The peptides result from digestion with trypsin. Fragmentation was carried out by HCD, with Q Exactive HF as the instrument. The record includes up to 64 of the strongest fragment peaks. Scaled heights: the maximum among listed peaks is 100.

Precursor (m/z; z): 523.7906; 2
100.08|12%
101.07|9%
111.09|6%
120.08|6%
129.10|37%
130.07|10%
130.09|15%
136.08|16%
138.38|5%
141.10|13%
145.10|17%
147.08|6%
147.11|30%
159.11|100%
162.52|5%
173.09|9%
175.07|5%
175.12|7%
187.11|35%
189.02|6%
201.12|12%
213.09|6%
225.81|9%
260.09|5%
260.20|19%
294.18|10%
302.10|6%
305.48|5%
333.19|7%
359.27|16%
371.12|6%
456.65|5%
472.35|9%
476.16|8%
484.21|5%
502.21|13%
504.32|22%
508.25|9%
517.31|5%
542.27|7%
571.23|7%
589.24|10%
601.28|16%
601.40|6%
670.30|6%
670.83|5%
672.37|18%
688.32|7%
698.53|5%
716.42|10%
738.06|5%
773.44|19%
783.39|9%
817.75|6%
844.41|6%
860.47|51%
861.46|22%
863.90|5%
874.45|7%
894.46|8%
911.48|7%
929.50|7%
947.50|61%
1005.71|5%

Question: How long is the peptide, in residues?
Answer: 10 amino acid residues.

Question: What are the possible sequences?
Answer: VSSGDELVLK
Confidence: 99%
Lower-ranked matches: n/a

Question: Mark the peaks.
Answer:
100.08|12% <?>
101.07|9% <?>
111.09|6% <?>
120.08|6% <?>
129.10|37% <y1-H2O>
130.07|10% <?>
130.09|15% <y1-NH3>
136.08|16% <?>
138.38|5% <?>
141.10|13% <?>
145.10|17% <?>
147.08|6% <int(SS-CO)>
147.11|30% <y1>
159.11|100% <a2>
162.52|5% <?>
173.09|9% <?>
175.07|5% <int(SS)>
175.12|7% <?>
187.11|35% <b2>
189.02|6% <?>
201.12|12% <?>
213.09|6% <?>
225.81|9% <?>
260.09|5% <int(SGD)>
260.20|19% <y2>
294.18|10% <?>
302.10|6% <int(GDE)>
305.48|5% <?>
333.19|7% <?>
359.27|16% <y3>
371.12|6% <?>
456.65|5% <?>
472.35|9% <y4>
476.16|8% <?>
484.21|5% <?>
502.21|13% <?>
504.32|22% <?>
508.25|9% <?>
517.31|5% <?>
542.27|7% <?>
571.23|7% <?>
589.24|10% <?>
601.28|16% <?>
601.40|6% <y5>
670.30|6% <b7-H2O>
670.83|5% <?>
672.37|18% <?>
688.32|7% <b7>
698.53|5% <?>
716.42|10% <y6>
738.06|5% <?>
773.44|19% <y7>
783.39|9% <?>
817.75|6% <?>
844.41|6% <?>
860.47|51% <y8>
861.46|22% <?>
863.90|5% <?>
874.45|7% <?>
894.46|8% <?>
911.48|7% <?>
929.50|7% <y9-H2O>
947.50|61% <y9>
1005.71|5% <?>

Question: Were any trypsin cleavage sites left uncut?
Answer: There are none.

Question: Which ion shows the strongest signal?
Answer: The peak at m/z 159.11 is the ion a2, which here means the first 2 residues (VS), charge 1+, minus CO.

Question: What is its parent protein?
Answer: Polyribonucleotide nucleotidyltransferase 1, chloroplastic (PNP1, Q8GZQ3, Arabidopsis thaliana), residues 878 to 887 (not unique: other genes encoding it, 2).

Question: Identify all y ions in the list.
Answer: y1, y2, y3, y4, y5, y6, y7, y8 and y9.